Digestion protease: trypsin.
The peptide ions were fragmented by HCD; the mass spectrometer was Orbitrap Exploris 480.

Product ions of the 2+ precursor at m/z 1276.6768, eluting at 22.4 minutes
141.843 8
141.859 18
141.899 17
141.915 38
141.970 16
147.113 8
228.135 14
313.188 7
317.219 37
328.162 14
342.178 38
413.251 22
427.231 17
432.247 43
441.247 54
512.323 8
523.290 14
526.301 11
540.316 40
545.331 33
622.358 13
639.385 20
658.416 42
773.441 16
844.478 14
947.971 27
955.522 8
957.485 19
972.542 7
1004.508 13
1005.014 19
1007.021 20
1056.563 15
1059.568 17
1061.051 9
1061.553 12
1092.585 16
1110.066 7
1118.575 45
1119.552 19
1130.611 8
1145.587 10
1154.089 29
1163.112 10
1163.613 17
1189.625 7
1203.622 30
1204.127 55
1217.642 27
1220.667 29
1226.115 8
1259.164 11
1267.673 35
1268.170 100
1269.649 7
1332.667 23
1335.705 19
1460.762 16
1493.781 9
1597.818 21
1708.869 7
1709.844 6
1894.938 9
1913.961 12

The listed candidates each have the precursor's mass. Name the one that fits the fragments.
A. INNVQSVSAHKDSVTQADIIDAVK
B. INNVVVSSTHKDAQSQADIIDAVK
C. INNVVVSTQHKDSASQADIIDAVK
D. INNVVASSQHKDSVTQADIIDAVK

Option C. The b and y ions that match come to 21 for A, 28 for B, 36 for C and 23 for D.

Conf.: 0.99
Marked peaks: 147.113 -> y1 | 317.219 -> y3 | 432.247 -> y4 | 545.331 -> y5 | 658.416 -> y6 | 773.441 -> y7 | 844.478 -> y8 | 972.542 -> y9 | 1059.568 -> y10 | 1130.611 -> y11 | 1217.642 -> y12 | 1332.667 -> y13 | 1460.762 -> y14 | 1597.818 -> y15 | 1913.961 -> y18 | 957.485 -> y18^2 | 1007.021 -> y19^2 | 1056.563 -> y20^2 | 1163.112 -> y22^2 | 228.135 -> b2 | 342.178 -> b3 | 441.247 -> b4 | 540.316 -> b5 | 639.385 -> b6 | 955.522 -> b9 | 1092.585 -> b10 | 1335.705 -> b12 | 1493.781 -> b14 | 1708.869 -> b16 | 1894.938 -> b18 | 947.971 -> b18^2 | 1004.508 -> b19^2 | 1061.051 -> b20^2 | 1118.575 -> b21^2 | 1154.089 -> b22^2 | 1203.622 -> b23^2 | 523.290 -> b5-NH3 | 622.358 -> b6-NH3 | 1110.066 -> b21-NH3^2 | 413.251 -> a4 | 512.323 -> a5 | 1267.673 -> parent-H2O^2 | 1268.170 -> parent-NH3^2 | 313.188 -> internal NVV | 328.162 -> internal NNV | 427.231 -> internal NNVV | 1005.014 -> b19^2 iso1 | 1061.553 -> b20^2 iso1 | 1163.613 -> y22^2 iso1 | 1204.127 -> b23^2 iso1